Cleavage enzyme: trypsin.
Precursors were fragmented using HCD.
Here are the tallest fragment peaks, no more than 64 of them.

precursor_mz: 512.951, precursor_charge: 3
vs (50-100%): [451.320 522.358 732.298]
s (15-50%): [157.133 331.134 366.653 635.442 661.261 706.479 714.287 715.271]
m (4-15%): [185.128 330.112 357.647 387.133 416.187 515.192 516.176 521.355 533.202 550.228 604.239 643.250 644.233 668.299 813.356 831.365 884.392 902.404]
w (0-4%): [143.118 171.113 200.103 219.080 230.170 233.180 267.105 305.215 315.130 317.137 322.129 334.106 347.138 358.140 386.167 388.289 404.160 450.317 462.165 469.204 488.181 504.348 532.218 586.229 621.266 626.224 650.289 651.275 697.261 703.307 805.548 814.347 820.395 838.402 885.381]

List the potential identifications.
QAM[Oxidation]GEQAVALAK[TMTpro] - secure

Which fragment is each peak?
451.320 (y1), 522.358 (y2), 635.442 (y3), 706.479 (y4), 805.548 (y5), 200.103 (b2), 347.138 (b3), 404.160 (b4), 533.202 (b5), 661.261 (b6), 732.298 (b7), 831.365 (b8), 902.404 (b9), 504.348 (y2-H2O), 330.112 (b3-NH3), 387.133 (b4-NH3), 469.204 (b5-CH4SO), 515.192 (b5-H2O), 516.176 (b5-NH3), 643.250 (b6-H2O), 644.233 (b6-NH3), 668.299 (b7-CH4SO), 714.287 (b7-H2O), 715.271 (b7-NH3), 813.356 (b8-H2O), 814.347 (b8-NH3), 838.402 (b9-CH4SO), 884.392 (b9-H2O), 885.381 (b9-NH3), 143.118 (int AV-CO), 157.133 (int AL-CO), 171.113 (int AV), 185.128 (int AL), 219.080 (int AM[Oxidation]), 315.130 (int GEQ), 334.106 (int M[Oxidation]GE), 386.167 (int GEQA), 462.165 (int M[Oxidation]GEQ), 305.215 (whole tag)

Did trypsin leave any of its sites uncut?
Missed sites: 0.

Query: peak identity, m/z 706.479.
The peak at m/z 706.479 is the ion y4, which here means the last 4 residues (ALAK), charge 1+.